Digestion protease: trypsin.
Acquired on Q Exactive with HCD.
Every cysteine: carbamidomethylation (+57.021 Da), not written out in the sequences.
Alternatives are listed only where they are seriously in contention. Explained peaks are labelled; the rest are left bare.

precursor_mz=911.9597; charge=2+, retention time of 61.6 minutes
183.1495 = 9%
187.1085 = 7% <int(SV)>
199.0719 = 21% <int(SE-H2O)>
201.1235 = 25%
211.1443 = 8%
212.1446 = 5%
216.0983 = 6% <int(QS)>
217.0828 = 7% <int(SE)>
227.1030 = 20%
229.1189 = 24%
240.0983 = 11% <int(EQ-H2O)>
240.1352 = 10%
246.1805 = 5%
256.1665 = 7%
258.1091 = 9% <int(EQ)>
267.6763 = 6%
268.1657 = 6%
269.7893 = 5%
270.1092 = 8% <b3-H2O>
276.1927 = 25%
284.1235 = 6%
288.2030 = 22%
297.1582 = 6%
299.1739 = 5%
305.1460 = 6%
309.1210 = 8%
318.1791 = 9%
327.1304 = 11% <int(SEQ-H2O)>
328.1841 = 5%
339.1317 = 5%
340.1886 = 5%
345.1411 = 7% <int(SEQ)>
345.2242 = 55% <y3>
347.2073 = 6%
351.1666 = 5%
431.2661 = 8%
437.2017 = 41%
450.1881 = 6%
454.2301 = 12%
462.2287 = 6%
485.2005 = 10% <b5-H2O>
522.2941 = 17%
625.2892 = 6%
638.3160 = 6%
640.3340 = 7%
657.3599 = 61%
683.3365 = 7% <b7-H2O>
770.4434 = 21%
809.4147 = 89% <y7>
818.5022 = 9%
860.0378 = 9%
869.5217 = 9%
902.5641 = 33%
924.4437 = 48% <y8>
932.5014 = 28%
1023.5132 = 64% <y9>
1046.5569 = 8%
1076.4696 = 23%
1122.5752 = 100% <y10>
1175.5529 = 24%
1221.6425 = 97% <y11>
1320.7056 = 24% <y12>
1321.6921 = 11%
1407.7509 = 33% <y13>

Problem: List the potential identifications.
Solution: ASEQSVVVVDSVYDAVR - 99%